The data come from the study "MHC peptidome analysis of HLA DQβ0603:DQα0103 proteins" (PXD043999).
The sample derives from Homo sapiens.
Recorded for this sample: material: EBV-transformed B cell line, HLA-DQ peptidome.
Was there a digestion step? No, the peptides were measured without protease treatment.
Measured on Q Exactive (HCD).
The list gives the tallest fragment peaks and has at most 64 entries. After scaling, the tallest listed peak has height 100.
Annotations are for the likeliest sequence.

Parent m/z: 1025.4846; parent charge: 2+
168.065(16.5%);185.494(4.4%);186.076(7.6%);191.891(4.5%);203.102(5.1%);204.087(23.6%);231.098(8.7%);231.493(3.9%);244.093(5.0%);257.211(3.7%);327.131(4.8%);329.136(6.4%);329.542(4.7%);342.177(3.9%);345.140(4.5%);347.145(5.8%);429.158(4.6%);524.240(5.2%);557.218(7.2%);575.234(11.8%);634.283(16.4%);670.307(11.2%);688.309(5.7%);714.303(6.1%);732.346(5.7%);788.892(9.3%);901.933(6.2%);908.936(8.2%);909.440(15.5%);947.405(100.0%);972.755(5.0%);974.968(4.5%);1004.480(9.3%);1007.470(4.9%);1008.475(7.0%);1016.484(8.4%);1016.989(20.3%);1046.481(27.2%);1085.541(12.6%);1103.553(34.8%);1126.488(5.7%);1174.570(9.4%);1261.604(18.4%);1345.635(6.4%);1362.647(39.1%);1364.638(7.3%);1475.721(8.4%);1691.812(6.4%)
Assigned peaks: [(634.283, "y5"), (947.405, "y8 +PTD"), (1046.481, "y9 +V"), (1174.570, "y10 +K"), (1261.604, "y11 +S"), (1362.647, "y12 +T"), (1475.721, "y13 +I"), (788.892, "y14^2+ +T"), (1691.812, "y15 +D"), (974.968, "y17^2+ +EQ"), (231.098, "b2 +TE"), (575.234, "b5 +QDT"), (688.309, "b6 +I"), (1004.480, "b9 +TSK"), (1103.553, "b10 +V"), (908.936, "b16^2+"), (1345.635, "y12-NH3"), (901.933, "y16-NH3^2+"), (557.218, "b5-H2O"), (670.307, "b6-H2O"), (1085.541, "b10-H2O"), (203.102, "a2"), (1016.484, "prec-H2O^2+"), (1016.989, "prec-NH3^2+"), (244.093, "QD internal"), (327.131, "QDT-H2O internal"), (345.140, "QDT internal"), (714.303, "PTDRED internal"), (909.440, "b16^2+ isotope")]
Proposed peptide: TEQDTITSKVPTDREDSQ (confident)
Mods: none; Molecular formula: C82H136N24O37; Share of listed intensity explained: 77%; Neutral mass: 2048.955 Da